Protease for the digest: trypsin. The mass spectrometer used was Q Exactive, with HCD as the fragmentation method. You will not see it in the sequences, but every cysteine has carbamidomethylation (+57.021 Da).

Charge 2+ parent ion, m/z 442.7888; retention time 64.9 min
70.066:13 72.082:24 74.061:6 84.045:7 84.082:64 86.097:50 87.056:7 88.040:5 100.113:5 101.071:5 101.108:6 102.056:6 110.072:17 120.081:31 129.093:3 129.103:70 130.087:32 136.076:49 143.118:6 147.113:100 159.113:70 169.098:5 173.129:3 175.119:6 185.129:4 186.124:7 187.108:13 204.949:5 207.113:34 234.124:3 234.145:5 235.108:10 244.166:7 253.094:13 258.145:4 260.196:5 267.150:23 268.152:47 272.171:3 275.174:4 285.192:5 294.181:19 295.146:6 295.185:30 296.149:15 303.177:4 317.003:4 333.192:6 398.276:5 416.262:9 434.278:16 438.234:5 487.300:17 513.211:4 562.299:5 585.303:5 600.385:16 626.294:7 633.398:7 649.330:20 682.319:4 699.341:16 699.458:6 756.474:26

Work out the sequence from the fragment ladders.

Since the precursor at m/z 442.7888 has charge 2+, its neutral mass is 883.563 Da.

For the y series, read from the C-terminus and start from water plus a proton (19.018):
y1 175.119: +156.101 = R
y 303.177: +128.058 = possibly Q, or A + G (order not shown)
y 416.262: +113.085 = L/I
y 487.300: +71.038 = A
y 600.385: +113.085 = L/I
y 699.458: +99.073 = V
y 756.474: +57.016 = G
From the final y ion to the full peptide (MH+): 128.10 = K

b series, read from the N-terminus, starting from a proton (1.007):
b2 186.124: +185.117 = possibly G + K (order not shown)
b3 285.192: +99.068 = V
b4 398.276: +113.084 = L/I

Putting the steps together: KGVLAL[128.058]R. This is not a full sequence. Mass does not tell L from I, so L stands for either.

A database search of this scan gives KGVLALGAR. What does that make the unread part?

128.058 Da is GA, whose residues add up to 128.059.
Total: 883.560 Da calculated, 883.563 Da from the precursor.

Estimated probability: 99%
Peaks accounted for: 72.082 V immonium; 84.082 K-NH3 immonium; 86.097 L/I immonium; 101.108 a1; 169.098 b2-NH3; 175.119 y1; 186.124 b2; 285.192 b3; 303.177 y3; 398.276 b4; 416.262 y4; 434.278 precursor-NH3(2+); 487.300 y5; 600.385 y6; 699.458 y7; 756.474 y8